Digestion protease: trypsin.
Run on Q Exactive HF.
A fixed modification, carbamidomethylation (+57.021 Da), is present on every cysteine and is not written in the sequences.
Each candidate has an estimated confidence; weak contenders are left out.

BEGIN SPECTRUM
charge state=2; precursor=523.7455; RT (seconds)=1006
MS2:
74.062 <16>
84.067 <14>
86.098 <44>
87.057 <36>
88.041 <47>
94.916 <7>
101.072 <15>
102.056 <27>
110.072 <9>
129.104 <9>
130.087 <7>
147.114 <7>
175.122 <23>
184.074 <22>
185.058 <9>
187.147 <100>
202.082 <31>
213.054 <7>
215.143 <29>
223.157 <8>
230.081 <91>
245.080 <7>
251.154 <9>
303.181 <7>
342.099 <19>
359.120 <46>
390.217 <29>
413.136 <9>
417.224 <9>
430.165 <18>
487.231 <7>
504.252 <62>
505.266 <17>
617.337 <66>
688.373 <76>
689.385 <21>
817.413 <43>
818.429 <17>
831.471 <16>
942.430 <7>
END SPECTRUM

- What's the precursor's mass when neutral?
  It comes to 1045.476 Da, via (m/z − 1.00728) × 2.

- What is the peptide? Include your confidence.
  {"NDEALNSQR": 0.99}

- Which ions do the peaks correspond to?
  175.122 → y1 +R
303.181 → y2 +Q
390.217 → y3 +S
504.252 → y4 +N
617.337 → y5 +L
688.373 → y6 +A
817.413 → y7 +E
230.081 → b2 +ND
359.120 → b3 +E
430.165 → b4 +A
487.231 → y4-NH3
213.054 → b2-NH3
342.099 → b3-NH3
413.136 → b4-NH3
87.057 → a1
202.082 → a2
245.080 → internal-DE
86.098 → imm L/I
88.041 → imm D
101.072 → imm Q
102.056 → imm E

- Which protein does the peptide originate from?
  UPF0227 protein YcfP (ycfP, P0A8E3), residues 134 to 142.

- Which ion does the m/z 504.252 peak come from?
  m/z 504.252, ion y4, the last 4 residues (NSQR), charge 1+.

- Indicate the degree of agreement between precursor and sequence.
  From the calculated m/z, 523.7467, an error of -2.3 ppm follows.